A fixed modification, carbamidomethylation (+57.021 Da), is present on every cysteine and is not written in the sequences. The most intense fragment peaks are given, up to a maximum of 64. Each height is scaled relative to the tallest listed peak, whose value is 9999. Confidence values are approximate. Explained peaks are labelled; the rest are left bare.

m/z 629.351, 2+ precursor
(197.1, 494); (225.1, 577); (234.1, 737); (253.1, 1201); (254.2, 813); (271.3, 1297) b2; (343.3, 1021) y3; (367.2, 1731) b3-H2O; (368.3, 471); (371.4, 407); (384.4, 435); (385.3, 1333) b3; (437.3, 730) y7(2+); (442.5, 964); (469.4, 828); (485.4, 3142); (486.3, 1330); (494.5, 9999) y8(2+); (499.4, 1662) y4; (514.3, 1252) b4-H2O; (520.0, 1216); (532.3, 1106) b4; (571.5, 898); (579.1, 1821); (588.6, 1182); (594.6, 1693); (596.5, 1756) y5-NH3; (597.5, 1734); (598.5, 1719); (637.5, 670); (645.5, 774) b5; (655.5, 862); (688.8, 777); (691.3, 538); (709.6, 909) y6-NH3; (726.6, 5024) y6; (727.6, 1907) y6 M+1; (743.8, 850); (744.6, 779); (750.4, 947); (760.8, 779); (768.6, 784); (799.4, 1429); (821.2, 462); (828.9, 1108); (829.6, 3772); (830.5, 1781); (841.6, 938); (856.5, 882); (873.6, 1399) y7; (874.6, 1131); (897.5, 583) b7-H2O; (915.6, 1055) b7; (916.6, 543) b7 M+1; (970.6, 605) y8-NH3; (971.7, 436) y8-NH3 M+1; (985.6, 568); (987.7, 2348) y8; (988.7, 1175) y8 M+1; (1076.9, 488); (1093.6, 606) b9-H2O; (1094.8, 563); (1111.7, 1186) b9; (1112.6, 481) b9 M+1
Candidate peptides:
1. [+42.0106]-LDNFINRPVK (confidence 0.85)
Modifications: acetylation on the N-terminus; Elemental formula: C57H92N16O16; Matched intensity: 49%; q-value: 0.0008; From protein: Bifunctional ligase/repressor BirA (birA, P06709); Location: 268-277; Protein's organism: Escherichia coli; Neutral mass: 1256.687 Da

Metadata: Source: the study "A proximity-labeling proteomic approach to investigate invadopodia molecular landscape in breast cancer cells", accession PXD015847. The sample is from Homo sapiens. Sample conditions: strain: MDA-MB-231; material: cells; extract: avidin pulldown of biotinylated proteins. Enzymatic digestion was performed using trypsin. Instrument = LTQ Orbitrap Velos. Expect fragment mass errors of up to 0.5 m/z.